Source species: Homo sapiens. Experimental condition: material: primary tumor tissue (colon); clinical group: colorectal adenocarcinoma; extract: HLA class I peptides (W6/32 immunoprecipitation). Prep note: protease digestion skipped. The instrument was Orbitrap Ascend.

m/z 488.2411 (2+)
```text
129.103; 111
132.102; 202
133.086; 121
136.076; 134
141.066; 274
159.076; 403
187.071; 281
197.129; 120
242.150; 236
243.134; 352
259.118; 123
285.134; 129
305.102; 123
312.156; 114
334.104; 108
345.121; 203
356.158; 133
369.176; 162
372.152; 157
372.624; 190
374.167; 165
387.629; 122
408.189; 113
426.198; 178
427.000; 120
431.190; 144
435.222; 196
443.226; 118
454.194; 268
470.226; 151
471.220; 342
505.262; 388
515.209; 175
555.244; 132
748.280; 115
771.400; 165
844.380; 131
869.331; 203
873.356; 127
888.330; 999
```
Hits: {"GEANVTGSQL": 0.90}
Modifications: none
Molecular formula: C39H66N12O17
Calculated mass: 974.4669 Da
Backbone bonds with an ion: 4 of 9
Protein: Ligand-dependent nuclear receptor-interacting factor 1 (LRIF1, Q5T3J3)
Position in protein: 656-665
Organism: Homo sapiens
Measured neutral mass: 974.468 Da
Assignments:
```text
129.103; 111 none
132.102; 202 y1
133.086; 121 none
136.076; 134 none
141.066; 274 none
159.076; 403 a2
187.071; 281 b2
197.129; 120 none
242.150; 236 y2-H2O
243.134; 352 y2-NH3
259.118; 123 none
285.134; 129 none
305.102; 123 none
312.156; 114 none
334.104; 108 none
345.121; 203 none
356.158; 133 none
369.176; 162 none
372.152; 157 b4
372.624; 190 none
374.167; 165 internal TGSQ
387.629; 122 none
408.189; 113 none
426.198; 178 none
427.000; 120 none
431.190; 144 none
435.222; 196 none
443.226; 118 a5
454.194; 268 b5-NH3
470.226; 151 none
471.220; 342 b5
505.262; 388 y5
515.209; 175 none
555.244; 132 b6-NH3
748.280; 115 none
771.400; 165 y8-H2O
844.380; 131 b9
869.331; 203 none
873.356; 127 none
888.330; 999 none
```